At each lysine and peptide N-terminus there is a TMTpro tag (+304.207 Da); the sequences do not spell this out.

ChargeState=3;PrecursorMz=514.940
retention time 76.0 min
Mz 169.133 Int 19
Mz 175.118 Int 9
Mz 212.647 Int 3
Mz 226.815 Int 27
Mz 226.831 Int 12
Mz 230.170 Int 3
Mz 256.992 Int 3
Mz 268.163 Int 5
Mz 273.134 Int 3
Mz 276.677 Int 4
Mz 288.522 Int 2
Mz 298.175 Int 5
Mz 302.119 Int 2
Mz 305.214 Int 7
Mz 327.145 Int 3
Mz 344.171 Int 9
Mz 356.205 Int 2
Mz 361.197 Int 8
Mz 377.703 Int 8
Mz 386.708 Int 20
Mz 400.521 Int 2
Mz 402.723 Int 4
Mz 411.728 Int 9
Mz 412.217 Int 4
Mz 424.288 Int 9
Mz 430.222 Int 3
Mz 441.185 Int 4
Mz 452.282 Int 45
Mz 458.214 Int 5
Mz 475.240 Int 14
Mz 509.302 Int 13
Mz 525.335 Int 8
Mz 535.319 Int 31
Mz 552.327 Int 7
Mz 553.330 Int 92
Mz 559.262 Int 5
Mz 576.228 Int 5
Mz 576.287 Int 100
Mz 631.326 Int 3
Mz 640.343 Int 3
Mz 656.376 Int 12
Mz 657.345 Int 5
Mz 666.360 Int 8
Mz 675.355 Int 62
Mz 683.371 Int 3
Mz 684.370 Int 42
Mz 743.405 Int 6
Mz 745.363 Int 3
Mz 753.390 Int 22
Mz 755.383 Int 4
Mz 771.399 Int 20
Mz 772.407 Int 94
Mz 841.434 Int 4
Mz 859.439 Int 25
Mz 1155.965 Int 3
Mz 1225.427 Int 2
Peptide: FTMSPVTNWR, very strong
Modified residues: only the fixed ones | Molecular formula: C64[13C]7H108N16[15N]2O18S | Calculated monoisotopic mass: 1541.7985 Da | Explained intensity: 82% | Backbone bonds with an ion: 9 of 9 | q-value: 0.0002 | Protein: Asparaginase (Bd2485, Q6MKB9) | Residues: 340-349 | Residues the ladder does not order: none
Peak identities: {"y1": 175.12, "y2": 361.20, "y3": 475.24, "y4": 576.29, "y5": 675.36, "y6": 772.41, "y6²⁺": 386.71, "y7": 859.44, "y7²⁺": 430.22, "b1": 452.28, "b2": 553.33, "b3": 684.37, "b4": 771.40, "y2-NH3": 344.17, "y3-NH3": 458.21, "y4-NH3": 559.26, "y5-H2O": 657.35, "y6-NH3": 755.38, "y6-H2O²⁺": 377.70, "y7-H2O": 841.43, "b2-H2O": 535.32, "b3-H2O": 666.36, "b4-H2O": 753.39, "a1": 424.29, "a2": 525.34, "a3": 656.38, "a4": 743.41, "internal PVT": 298.18, "internal PVTN": 412.22, "cleaved tag": 305.21}

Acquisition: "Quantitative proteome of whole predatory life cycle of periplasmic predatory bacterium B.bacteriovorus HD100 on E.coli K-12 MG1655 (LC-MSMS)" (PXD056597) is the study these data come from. This sample is of Bdellovibrio bacteriovorus HD100 origin. Sample details: strain: HD100 and K-12 MG1655; material: cell pellet; genotype: wild type; medium: Ca/HEPES buffer. Proteins were subjected to digestion with trypsin. The instrument was Orbitrap Fusion Lumos.